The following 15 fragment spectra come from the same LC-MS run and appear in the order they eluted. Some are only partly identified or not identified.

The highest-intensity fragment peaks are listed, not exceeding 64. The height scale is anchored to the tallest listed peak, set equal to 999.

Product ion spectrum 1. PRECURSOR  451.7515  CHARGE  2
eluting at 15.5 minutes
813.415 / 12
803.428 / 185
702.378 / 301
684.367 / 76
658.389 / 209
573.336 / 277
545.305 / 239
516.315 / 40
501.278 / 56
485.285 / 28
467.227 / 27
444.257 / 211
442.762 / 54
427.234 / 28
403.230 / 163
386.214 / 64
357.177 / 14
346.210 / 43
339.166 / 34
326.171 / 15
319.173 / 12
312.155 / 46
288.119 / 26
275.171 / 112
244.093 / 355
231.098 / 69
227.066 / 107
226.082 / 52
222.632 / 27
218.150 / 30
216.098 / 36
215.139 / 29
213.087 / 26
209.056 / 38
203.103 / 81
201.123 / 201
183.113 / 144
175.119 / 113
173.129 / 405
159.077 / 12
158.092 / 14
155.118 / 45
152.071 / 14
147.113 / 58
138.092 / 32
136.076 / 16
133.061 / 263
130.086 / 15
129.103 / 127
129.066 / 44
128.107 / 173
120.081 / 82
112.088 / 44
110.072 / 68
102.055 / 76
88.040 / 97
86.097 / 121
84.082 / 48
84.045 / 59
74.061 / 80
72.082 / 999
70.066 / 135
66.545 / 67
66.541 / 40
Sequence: VTEGLGAGAK (99%)
Assigned peaks: 147.113 y_1 +K; 218.150 y_2 +A; 275.171 y_3 +G; 346.210 y_4 +A; 403.230 y_5 +G; 516.315 y_6 +L; 573.336 y_7 +G; 702.378 y_8 +E; 803.428 y_9 +T; 201.123 b_2 +VT; 129.103 y_1-H2O; 130.086 y_1-NH3; 684.367 y_8-H2O; 183.113 b_2-H2O; 312.155 b_3-H2O; 173.129 a_2; 129.066 internal-GA; 203.103 internal-TE-CO; 213.087 internal-TE-H2O; 231.098 internal-TE; 288.119 internal-TEG; 357.177 internal-EGLG; 72.082 imm(V); 74.061 imm(T); 84.045 imm(E-H2O); 84.082 imm(K-NH3); 86.097 imm(L/I); 102.055 imm(E)

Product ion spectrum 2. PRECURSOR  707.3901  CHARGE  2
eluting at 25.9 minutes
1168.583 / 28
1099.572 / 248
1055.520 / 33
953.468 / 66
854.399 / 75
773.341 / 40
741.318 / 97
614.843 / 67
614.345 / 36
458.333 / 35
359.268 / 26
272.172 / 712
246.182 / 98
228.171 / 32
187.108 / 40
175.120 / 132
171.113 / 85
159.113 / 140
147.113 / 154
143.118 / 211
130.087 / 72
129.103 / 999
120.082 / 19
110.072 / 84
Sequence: SVKPEHYDVIVK (99%)
Assigned peaks: 147.113 y_1 +K; 246.182 y_2 +V; 359.268 y_3 +I; 458.333 y_4 +V; 1099.572 y_9; 614.345 y_10++ +K; 187.108 b_2 +SV; 1055.520 b_9; 1168.583 b_10 +I; 129.103 y_1-H2O; 130.087 y_1-NH3; 228.171 y_2-H2O; 159.113 a_2; 741.318 internal-PEHYDV; 110.072 imm(H)

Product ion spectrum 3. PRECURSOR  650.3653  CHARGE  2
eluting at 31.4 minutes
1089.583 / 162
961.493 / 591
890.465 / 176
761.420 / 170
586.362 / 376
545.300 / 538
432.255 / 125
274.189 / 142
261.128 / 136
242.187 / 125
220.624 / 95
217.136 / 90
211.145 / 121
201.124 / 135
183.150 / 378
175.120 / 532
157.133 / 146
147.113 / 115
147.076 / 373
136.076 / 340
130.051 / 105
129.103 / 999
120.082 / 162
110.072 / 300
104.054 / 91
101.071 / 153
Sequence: PLKAETLDGVTR (99%)
Assigned peaks: 175.120 y_1 +R; 432.255 y_4 +GVT; 761.420 y_7 +TLD; 890.465 y_8 +E; 961.493 y_9 +A; 1089.583 y_10 +K; 545.300 y_10++; 211.145 b_2 +PL; 183.150 a_2; 201.124 internal-VT; 242.187 internal-LK

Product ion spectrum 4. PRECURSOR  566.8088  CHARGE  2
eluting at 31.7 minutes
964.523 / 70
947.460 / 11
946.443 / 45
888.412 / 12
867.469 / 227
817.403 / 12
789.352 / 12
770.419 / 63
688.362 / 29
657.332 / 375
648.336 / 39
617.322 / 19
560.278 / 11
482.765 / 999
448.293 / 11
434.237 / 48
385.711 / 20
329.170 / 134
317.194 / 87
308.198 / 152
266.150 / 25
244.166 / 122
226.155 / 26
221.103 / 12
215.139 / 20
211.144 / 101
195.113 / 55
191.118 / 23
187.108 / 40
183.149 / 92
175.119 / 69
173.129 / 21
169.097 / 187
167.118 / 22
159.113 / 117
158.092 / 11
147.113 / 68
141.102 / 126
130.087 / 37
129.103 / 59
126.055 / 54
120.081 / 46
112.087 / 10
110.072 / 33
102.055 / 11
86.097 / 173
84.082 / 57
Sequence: PAPPLPAGDAAR (99%)
Assigned peaks: 175.119 y_1 +R; 317.194 y_3 +AA; 560.278 y_6 +AGD; 657.332 y_7 +P; 329.170 y_7++; 770.419 y_8 +L; 385.711 y_8++; 867.469 y_9 +P; 434.237 y_9++; 964.523 y_10 +P; 482.765 y_10++; 169.097 b_2 +PA; 266.150 b_3 +P; 158.092 y_1-NH3; 141.102 a_2; 167.118 internal-PP-CO; 183.149 internal-PL-CO; 195.113 internal-PP; 211.144 internal-PL; 308.198 internal-PPL; 86.097 imm(L/I); 112.087 imm(R-NH3)

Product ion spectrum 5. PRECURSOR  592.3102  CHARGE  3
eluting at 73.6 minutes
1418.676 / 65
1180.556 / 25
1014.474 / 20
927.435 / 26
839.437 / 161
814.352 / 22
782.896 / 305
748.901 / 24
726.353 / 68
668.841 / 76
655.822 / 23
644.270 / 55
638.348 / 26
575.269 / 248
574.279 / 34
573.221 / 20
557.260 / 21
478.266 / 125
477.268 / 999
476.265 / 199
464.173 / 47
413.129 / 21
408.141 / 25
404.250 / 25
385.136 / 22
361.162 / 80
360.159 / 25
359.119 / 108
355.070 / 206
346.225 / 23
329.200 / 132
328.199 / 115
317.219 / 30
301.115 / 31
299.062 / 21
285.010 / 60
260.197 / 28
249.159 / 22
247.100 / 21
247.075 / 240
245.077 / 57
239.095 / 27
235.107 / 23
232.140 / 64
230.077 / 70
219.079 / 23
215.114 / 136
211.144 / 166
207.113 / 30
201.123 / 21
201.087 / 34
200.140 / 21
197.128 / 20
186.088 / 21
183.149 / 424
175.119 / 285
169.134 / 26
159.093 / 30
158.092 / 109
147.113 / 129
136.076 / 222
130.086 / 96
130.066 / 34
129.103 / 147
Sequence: PLLDRPGC[Carbamidomethyl]DLSFSGLK (99%)
Assigned peaks: 147.113 y_1 +K; 260.197 y_2 +L; 317.219 y_3 +G; 404.250 y_4 +S; 638.348 y_6 +SF; 668.841 y_12++; 726.353 y_13++ +D; 782.896 y_14++ +L; 839.437 y_15++ +L; 211.144 b_2 +PL; 129.103 y_1-H2O; 130.086 y_1-NH3; 183.149 a_2

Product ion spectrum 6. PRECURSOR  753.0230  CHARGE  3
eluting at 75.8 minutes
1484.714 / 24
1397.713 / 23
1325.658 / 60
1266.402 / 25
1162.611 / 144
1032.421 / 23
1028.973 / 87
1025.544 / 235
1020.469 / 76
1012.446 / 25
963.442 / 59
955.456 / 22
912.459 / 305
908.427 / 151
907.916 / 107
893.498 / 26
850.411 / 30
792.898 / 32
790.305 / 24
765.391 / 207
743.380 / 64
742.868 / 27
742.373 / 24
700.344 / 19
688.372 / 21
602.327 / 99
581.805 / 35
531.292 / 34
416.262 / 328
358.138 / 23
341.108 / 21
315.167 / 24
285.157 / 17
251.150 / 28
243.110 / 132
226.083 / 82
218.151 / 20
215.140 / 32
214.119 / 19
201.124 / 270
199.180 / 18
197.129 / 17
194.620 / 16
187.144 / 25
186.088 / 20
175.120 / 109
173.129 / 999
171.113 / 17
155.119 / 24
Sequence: TVNQDDTSAYHLFYADGLAR (99%)
Assigned peaks: 175.120 y_1 +R; 416.262 y_4 +GLA; 531.292 y_5 +D; 602.327 y_6 +A; 765.391 y_7 +Y; 912.459 y_8 +F; 1025.544 y_9 +L; 1162.611 y_10 +H; 581.805 y_10++; 1325.658 y_11 +Y; 742.373 y_13++ +SA; 792.898 y_14++ +T; 850.411 y_15++ +D; 907.916 y_16++ +D; 1028.973 y_18++ +NQ; 201.124 b_2 +TV; 315.167 b_3 +N; 963.442 y_17-NH3++; 1020.469 y_18-NH3++; 173.129 a_2; 171.113 internal-GL; 214.119 internal-VN; 243.110 internal-NQ; 251.150 internal-HL; 358.138 internal-NQD; 742.868 y_13++ isotope

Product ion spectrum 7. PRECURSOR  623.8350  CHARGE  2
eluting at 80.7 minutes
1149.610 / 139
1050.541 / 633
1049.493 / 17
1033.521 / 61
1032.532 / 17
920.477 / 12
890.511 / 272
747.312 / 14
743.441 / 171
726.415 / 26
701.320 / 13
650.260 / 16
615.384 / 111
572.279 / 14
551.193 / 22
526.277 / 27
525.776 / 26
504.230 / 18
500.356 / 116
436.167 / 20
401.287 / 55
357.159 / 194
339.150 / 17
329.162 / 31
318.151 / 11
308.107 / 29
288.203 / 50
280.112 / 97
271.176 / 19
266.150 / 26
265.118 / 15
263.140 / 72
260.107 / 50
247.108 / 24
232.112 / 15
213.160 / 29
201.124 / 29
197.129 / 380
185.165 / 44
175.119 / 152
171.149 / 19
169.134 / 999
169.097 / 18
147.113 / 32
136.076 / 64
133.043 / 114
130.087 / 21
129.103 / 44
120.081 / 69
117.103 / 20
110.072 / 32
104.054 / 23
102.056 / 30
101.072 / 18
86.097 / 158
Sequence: PVC[Carbamidomethyl]FQDVILR (99%)
Assigned peaks: 175.119 y_1 +R; 288.203 y_2 +L; 401.287 y_3 +I; 500.356 y_4 +V; 615.384 y_5 +D; 743.441 y_6 +Q; 890.511 y_7 +F; 1050.541 y_8 +C[Carbamidomethyl]; 525.776 y_8++; 1149.610 y_9 +V; 197.129 b_2 +PV; 357.159 b_3 +C[Carbamidomethyl]; 504.230 b_4 +F; 747.312 b_6 +QD; 271.176 y_2-NH3; 726.415 y_6-NH3; 1032.532 y_8-H2O; 1033.521 y_8-NH3; 339.150 b_3-H2O; 169.134 a_2; 329.162 a_3; 185.165 internal-VI-CO; 213.160 internal-VI; 232.112 internal-VC[Carbamidomethyl]-CO; 260.107 internal-VC[Carbamidomethyl]; 280.112 internal-C[Carbamidomethyl]F-CO; 308.107 internal-C[Carbamidomethyl]F; 436.167 internal-C[Carbamidomethyl]FQ; 551.193 internal-C[Carbamidomethyl]FQD; 86.097 imm(L/I); 101.072 imm(Q); 120.081 imm(F); 133.043 imm(C(cam)); 526.277 y_8++ isotope

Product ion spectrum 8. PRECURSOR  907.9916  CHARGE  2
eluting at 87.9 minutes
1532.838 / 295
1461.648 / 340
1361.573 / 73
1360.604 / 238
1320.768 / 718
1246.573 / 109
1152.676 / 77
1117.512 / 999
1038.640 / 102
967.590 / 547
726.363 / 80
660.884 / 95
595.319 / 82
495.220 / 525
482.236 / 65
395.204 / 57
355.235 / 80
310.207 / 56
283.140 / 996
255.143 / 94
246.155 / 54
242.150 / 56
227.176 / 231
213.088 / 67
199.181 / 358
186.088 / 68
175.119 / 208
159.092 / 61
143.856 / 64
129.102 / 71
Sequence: PGQPDPANAPAVIEVIAR (90%)
Assigned peaks: 175.119 y_1 +R; 246.155 y_2 +A; 967.590 y_9; 1038.640 y_10 +A; 1152.676 y_11 +N; 1320.768 y_13 +PA; 660.884 y_13++; 1532.838 y_15 +PD; 283.140 b_3 +PGQ; 495.220 b_5 +PD; 255.143 a_3; 186.088 internal-GQ; 213.088 internal-PD

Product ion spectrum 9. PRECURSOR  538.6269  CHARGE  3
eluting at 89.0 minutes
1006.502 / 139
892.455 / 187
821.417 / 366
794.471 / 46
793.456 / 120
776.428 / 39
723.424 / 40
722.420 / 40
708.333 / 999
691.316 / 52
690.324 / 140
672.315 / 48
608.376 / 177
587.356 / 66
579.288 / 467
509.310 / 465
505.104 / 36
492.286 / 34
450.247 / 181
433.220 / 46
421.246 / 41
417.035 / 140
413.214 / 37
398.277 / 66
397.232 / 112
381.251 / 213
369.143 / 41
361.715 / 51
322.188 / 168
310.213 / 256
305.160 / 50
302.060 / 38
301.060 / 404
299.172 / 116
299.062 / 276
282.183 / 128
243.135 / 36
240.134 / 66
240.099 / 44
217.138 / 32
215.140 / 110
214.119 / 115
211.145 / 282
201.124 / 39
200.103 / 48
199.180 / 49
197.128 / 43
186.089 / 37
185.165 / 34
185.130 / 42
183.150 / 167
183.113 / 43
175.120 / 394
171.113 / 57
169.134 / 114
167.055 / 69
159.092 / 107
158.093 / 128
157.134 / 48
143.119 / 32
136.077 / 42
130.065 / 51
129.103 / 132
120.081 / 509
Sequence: PLVAQVNALEEQFR (99%)
Assigned peaks: 175.120 y_1 +R; 322.188 y_2 +F; 450.247 y_3 +Q; 579.288 y_4 +E; 708.333 y_5 +E; 821.417 y_6 +L; 892.455 y_7 +A; 1006.502 y_8 +N; 211.145 b_2 +PL; 310.213 b_3 +V; 381.251 b_4 +A; 509.310 b_5 +Q; 608.376 b_6 +V; 722.420 b_7 +N; 793.456 b_8 +A; 158.093 y_1-NH3; 305.160 y_2-NH3; 433.220 y_3-NH3; 690.324 y_5-H2O; 492.286 b_5-NH3; 776.428 b_8-NH3; 183.150 a_2; 143.119 internal-VA-CO; 157.134 internal-AL-CO; 171.113 internal-VA; 185.130 internal-AL; 186.089 internal-NA; 200.103 internal-AQ; 214.119 internal-VN; 215.140 internal-LE-CO; 243.135 internal-LE; 299.172 internal-VAQ; 413.214 internal-AQVN; 120.081 imm(F)

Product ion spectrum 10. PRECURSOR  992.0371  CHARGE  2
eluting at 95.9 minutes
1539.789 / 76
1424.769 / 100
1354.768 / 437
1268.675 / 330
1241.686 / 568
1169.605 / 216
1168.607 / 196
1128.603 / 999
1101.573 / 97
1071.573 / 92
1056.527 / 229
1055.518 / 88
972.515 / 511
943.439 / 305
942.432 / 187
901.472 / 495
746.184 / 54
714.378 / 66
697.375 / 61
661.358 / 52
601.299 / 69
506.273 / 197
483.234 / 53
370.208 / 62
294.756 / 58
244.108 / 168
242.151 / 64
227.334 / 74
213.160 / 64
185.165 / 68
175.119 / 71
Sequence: GWGQSIIIGVAPAGAEISTR (90%)
Assigned peaks: 175.119 y_1 +R; 901.472 y_9; 972.515 y_10 +A; 1071.573 y_11 +V; 1128.603 y_12 +G; 1241.686 y_13 +I; 1354.768 y_14 +I; 244.108 b_2 +GW

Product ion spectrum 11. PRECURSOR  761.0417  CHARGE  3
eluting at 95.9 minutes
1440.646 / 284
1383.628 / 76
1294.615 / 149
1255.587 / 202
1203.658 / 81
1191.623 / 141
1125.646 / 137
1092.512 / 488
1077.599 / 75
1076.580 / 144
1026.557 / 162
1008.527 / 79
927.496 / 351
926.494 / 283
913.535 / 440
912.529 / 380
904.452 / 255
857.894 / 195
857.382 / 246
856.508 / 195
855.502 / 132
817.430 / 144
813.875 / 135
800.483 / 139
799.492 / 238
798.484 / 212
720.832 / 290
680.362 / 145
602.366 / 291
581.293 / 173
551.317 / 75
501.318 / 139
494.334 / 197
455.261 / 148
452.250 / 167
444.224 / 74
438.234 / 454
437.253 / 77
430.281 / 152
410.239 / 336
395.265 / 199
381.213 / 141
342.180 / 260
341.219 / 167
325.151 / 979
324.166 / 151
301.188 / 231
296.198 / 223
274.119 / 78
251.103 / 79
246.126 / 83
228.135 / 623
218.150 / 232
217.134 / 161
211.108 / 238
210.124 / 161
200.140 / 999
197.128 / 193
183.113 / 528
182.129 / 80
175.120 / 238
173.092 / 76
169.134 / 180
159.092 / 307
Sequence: QVNLLSWGGAYGMSHVEAYAK (99%)
Assigned peaks: 218.150 y_2 +AK; 381.213 y_3 +Y; 452.250 y_4 +A; 581.293 y_5 +E; 680.362 y_6 +V; 817.430 y_7 +H; 904.452 y_8 +S; 1092.512 y_10 +GM; 1255.587 y_11 +Y; 1383.628 y_13 +GA; 1440.646 y_14 +G; 720.832 y_14++; 813.875 y_15++ +W; 857.382 y_16++ +S; 228.135 b_2 +QV; 342.180 b_3 +N; 455.261 b_4 +L; 444.224 y_8-NH3++; 210.124 b_2-H2O; 211.108 b_2-NH3; 324.166 b_3-H2O; 325.151 b_3-NH3; 437.253 b_4-H2O; 438.234 b_4-NH3; 551.317 b_5-NH3; 1008.527 b_10-H2O; 200.140 a_2; 246.126 internal-SW-CO; 274.119 internal-SW; 341.219 internal-NLL; 159.092 imm(W)

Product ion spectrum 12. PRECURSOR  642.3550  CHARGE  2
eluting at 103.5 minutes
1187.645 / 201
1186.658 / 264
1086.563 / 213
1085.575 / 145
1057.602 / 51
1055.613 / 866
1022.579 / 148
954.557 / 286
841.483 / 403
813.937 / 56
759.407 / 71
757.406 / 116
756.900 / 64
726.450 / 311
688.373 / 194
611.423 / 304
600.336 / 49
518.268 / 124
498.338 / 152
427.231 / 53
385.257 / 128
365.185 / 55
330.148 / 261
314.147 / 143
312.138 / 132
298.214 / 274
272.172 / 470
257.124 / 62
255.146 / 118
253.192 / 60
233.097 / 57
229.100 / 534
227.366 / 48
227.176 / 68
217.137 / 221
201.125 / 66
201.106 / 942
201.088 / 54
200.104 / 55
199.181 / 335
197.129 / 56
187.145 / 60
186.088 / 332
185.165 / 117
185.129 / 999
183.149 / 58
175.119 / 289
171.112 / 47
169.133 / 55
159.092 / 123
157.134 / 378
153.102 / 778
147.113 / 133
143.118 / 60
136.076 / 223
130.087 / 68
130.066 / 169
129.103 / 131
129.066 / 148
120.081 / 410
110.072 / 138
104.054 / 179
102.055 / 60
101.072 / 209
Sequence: PMTLDDLLIPR (99%)
Assigned peaks: 175.119 y_1 +R; 272.172 y_2 +P; 385.257 y_3 +I; 498.338 y_4 +L; 611.423 y_5 +L; 726.450 y_6 +D; 841.483 y_7 +D; 954.557 y_8 +L; 1055.613 y_9 +T; 1186.658 y_10 +M; 229.100 b_2 +PM; 330.148 b_3 +T; 255.146 y_2-NH3; 312.138 b_3-H2O; 201.106 a_2; 199.181 internal-LL-CO; 227.176 internal-LL; 233.097 internal-MT; 104.054 imm(M)

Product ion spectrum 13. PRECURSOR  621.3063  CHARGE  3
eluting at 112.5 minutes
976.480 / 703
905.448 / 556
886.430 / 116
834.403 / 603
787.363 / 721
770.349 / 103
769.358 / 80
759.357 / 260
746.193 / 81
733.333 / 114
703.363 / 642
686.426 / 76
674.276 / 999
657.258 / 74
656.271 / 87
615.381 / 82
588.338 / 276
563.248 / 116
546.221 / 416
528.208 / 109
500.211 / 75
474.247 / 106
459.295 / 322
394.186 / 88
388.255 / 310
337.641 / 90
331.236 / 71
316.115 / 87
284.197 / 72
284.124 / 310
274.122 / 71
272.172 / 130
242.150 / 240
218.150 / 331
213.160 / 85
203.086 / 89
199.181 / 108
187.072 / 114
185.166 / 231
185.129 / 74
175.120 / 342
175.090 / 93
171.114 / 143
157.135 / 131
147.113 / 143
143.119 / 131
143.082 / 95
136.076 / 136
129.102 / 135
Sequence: PADFDQLVAAMDEAGIAK (99%)
Assigned peaks: 147.113 y_1 +K; 218.150 y_2 +A; 331.236 y_3 +I; 388.255 y_4 +G; 459.295 y_5 +A; 588.338 y_6 +E; 703.363 y_7 +D; 834.403 y_8 +M; 905.448 y_9 +A; 976.480 y_10 +A; 284.124 b_3 +PAD; 546.221 b_5 +FD; 674.276 b_6 +Q; 787.363 b_7 +L; 886.430 b_8 +V; 129.102 y_1-H2O; 528.208 b_5-H2O; 656.271 b_6-H2O; 657.258 b_6-NH3; 769.358 b_7-H2O; 143.082 internal-AA; 143.119 internal-VA-CO; 157.135 internal-IA-CO; 171.114 internal-VA; 175.090 internal-AM-CO; 185.129 internal-IA; 185.166 internal-LV-CO; 187.072 internal-AD; 203.086 internal-AM; 213.160 internal-LV; 242.150 internal-QL; 274.122 internal-AAM; 284.197 internal-LVA; 316.115 internal-DEA

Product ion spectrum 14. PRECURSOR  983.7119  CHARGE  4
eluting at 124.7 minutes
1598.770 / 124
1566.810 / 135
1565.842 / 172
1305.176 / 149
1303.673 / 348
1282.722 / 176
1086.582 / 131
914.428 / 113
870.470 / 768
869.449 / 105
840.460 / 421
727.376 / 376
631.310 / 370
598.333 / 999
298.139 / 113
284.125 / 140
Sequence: DFAGQYGFDGQGYC[Carbamidomethyl]AVPEAGLYPGEPVFVLEPAPSAR (60%); or another sequence or form (40%)
Assigned peaks: 598.333 y_6; 727.376 y_7 +E; 840.460 y_8 +L; 1282.722 y_12; 1565.842 y_15 +PGE; 284.125 internal-PGE; 298.139 internal-PEA; 631.310 internal-PEAGLY

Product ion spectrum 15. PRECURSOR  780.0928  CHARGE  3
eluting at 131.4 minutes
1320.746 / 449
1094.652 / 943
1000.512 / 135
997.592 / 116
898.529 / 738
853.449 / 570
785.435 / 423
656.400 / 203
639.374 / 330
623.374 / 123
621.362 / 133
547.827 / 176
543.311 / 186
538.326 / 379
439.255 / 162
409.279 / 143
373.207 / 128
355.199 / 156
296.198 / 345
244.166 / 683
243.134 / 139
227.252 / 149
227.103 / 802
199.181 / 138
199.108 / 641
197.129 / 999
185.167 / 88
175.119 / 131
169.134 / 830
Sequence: PVVLETMTFPEPVIEIAVEPK (99%)
Assigned peaks: 244.166 y_2 +PK; 373.207 y_3 +E; 543.311 y_5 +AV; 656.400 y_6 +I; 785.435 y_7 +E; 898.529 y_8 +I; 997.592 y_9 +V; 1094.652 y_10 +P; 547.827 y_10++; 1320.746 y_12 +PE; 197.129 b_2 +PV; 296.198 b_3 +V; 409.279 b_4 +L; 538.326 b_5 +E; 639.374 b_6 +T; 355.199 y_3-H2O; 621.362 b_6-H2O; 853.449 b_8-H2O; 1000.512 b_9-H2O; 169.134 a_2; 199.108 internal-PE-CO; 227.103 internal-PE; 243.134 internal-LE; 439.255 internal-EPVI; 623.374 internal-PVIEIA

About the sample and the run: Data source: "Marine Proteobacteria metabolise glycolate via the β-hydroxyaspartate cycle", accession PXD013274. Sample origin: Paracoccus denitrificans PD1222. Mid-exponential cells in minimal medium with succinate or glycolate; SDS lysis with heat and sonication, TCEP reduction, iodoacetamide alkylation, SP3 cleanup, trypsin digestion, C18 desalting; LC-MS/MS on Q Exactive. Recorded for this sample: strain: PD1222; material: cells; time: mid-exponential phase; extract: SDS lysate, tryptic peptides (SP3). Proteins were digested with trypsin. For these measurements the instrument was Q Exactive.